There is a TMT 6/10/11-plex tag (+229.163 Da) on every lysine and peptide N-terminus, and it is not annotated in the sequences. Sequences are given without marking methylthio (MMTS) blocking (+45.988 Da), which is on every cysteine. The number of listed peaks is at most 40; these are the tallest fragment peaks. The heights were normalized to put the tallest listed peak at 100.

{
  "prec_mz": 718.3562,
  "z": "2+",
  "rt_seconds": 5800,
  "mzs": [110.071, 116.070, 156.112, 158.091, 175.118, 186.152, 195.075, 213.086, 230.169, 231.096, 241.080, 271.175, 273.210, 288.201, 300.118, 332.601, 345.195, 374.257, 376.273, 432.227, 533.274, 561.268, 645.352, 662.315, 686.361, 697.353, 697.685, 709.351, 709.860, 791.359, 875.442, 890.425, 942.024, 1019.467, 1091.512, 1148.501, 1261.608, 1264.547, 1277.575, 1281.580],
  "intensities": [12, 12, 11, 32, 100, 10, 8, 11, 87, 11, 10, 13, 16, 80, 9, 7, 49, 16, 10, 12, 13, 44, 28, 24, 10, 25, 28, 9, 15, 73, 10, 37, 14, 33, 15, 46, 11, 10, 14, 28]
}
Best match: DSETEVEELR
Confidence in the match: 0.99
Mods: only the fixed ones; Chemical formula: C56[13C]4H99N14[15N]O25; Theoretical neutral mass: 1434.7041 Da; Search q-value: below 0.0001
Peak identities:
158.091: y1-17
175.118: y1
213.086: int ET-18
230.169: tag ion
231.096: int ET
271.175: y2-17
288.201: y2
345.195: b1
432.227: b2
533.274: a3
561.268: b3
645.352: y5
662.315: b4
709.351: precursor-18^2+
791.359: b5
875.442: y7
890.425: b6
1019.467: b7
1091.512: y9
1148.501: b8

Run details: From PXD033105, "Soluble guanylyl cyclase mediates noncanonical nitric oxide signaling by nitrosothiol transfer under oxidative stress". The study covers Mus musculus and Rattus norvegicus. Digestion: trypsin. Mass spectrometer used: Q Exactive HF.